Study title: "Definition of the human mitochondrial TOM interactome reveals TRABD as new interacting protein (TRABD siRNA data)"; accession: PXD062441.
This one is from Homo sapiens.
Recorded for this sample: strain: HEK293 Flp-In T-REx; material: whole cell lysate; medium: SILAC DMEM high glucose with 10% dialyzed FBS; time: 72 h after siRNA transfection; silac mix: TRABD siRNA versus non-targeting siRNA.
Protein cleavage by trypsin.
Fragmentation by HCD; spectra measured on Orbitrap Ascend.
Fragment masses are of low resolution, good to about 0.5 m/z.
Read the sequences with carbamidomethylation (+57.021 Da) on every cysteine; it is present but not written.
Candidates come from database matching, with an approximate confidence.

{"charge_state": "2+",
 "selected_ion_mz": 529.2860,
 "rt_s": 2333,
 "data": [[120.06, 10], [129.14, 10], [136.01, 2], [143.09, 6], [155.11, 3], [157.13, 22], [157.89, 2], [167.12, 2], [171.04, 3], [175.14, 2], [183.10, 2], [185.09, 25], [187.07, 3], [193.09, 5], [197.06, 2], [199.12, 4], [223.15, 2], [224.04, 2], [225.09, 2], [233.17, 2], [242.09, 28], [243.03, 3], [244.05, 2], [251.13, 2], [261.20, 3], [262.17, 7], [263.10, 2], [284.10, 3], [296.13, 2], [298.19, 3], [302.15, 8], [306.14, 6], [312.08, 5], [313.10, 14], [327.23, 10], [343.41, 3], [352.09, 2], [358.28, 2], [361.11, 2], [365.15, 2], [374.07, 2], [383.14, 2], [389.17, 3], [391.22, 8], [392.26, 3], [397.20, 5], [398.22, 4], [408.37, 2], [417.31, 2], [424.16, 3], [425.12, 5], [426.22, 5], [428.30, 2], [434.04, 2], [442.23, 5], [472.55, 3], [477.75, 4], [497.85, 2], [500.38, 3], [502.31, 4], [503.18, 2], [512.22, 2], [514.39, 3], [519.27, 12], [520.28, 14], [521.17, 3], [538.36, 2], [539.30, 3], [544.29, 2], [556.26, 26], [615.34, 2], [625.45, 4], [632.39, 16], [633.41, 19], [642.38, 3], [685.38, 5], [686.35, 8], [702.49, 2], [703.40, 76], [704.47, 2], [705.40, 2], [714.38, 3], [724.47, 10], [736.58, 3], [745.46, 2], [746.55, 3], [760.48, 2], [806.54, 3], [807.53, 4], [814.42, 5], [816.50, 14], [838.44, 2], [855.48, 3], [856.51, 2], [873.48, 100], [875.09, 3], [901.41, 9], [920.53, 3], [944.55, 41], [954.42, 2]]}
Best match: LAGLFNEQR(+10)
Confidence: 0.99
Modifications: a heavy SILAC label on R9; Chemical formula: C40[13C]6H74N10[15N]4O14; Calculated mass: 1056.5592 Da; Share of listed intensity explained: 58%; Bond coverage: 7 of 8; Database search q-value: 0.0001; From protein: Hypoxia up-regulated protein 1 (HYOU1, Q9Y4L1); Residues: 283-291; Measured neutral mass: 1056.557 Da
Annotated peaks:
- 120.06: Imm-F
- 157.13: a2
- 185.09: y1 or b2
- 242.09: b3
- 296.13: y2-17
- 313.10: y2
- 327.23: a4
- 442.23: y3
- 502.31: b5
- 520.28: prec-18^2+
- 538.36: y4-18
- 539.30: y4-17
- 556.26: y4
- 685.38: y5-18
- 686.35: y5-17
- 703.40: y5
- 704.47: y5 M+1
- 745.46: b7
- 816.50: y6
- 873.48: y7
- 944.55: y8